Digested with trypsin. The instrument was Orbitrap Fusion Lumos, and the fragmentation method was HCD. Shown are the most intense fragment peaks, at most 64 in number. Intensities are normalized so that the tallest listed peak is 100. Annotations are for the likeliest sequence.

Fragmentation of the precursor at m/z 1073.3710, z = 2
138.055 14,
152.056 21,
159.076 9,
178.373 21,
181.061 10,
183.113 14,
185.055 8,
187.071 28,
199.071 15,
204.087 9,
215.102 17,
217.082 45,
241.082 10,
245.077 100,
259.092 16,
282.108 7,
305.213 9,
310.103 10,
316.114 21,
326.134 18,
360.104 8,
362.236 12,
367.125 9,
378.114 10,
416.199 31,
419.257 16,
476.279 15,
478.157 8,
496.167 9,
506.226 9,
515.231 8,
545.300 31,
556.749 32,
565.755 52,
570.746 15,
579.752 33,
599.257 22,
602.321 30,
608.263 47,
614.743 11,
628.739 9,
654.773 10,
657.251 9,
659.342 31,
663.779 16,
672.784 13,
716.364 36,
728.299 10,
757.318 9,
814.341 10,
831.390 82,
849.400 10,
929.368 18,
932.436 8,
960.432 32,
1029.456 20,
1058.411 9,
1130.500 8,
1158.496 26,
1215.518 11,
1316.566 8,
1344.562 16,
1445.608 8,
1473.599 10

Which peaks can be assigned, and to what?
y3 (378.114), b1 (362.236), b2 (419.257), b3 (476.279), b6 (757.318), b7 (814.341), b8 (929.368), b9 (1058.411), y2-H2O (245.077), y3-H2O (360.104), b4-H3PO4 (545.300), b5-H3PO4 (602.321), b6-H3PO4 (659.342), b7-H3PO4 (716.364), b8-H3PO4 (831.390), b9-H3PO4 (960.432), int. EGE (316.114), tag ion (305.213)

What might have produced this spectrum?
[+304.2071]-GGGS[+79.9663]GGGDES[+79.9663]EGEEVDED [99%]

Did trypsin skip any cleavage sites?
None.

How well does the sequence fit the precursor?
The error is +0.3 ppm relative to the theoretical m/z of 1073.3707.